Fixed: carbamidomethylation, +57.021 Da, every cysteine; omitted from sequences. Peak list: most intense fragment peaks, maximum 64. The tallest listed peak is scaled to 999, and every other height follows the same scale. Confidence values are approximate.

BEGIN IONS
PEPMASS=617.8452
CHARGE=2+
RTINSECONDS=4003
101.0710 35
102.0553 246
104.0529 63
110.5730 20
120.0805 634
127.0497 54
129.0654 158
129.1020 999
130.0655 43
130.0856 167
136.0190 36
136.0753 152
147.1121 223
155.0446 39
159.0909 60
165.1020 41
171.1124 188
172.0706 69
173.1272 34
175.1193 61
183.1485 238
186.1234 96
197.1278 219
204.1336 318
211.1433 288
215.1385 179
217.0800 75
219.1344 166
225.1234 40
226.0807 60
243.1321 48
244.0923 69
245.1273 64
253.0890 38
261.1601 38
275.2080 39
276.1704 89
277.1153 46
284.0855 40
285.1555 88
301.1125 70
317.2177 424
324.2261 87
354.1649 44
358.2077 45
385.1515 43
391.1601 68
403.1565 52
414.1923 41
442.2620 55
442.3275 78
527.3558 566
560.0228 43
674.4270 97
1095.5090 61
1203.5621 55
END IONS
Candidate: IGNEFFPIIGK (confidence 0.99)
Formula: C60H91N13O15
Matched intensity: 58%
Backbone bonds with an ion: 8 of 10
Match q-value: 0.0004
From protein: Alanine racemase (HMPREF9195_02242, A0AA87NPR5)
Neutral mass: 1233.676 Da
Residues whose order the peaks leave open: I1-G2, P7-I8
Assignments: 102.0553 (immonium E); 120.0805 (immonium F); 129.1020 (y1-H2O); 130.0856 (y1-NH3); 147.1121 (y1); 171.1124 (b2); 186.1234 (y2-H2O); 204.1336 (y2); 285.1555 (b3); 301.1125 (internal GNE); 317.2177 (y3); 324.2261 (internal PII); 391.1601 (internal NEF); 414.1923 (b4); 527.3558 (y5); 674.4270 (y6)

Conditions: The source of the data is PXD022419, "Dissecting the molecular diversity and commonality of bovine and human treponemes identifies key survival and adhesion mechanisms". The sample: material: cell pellet. The sample was digested using trypsin. The experiment used Q Exactive as its mass spectrometer.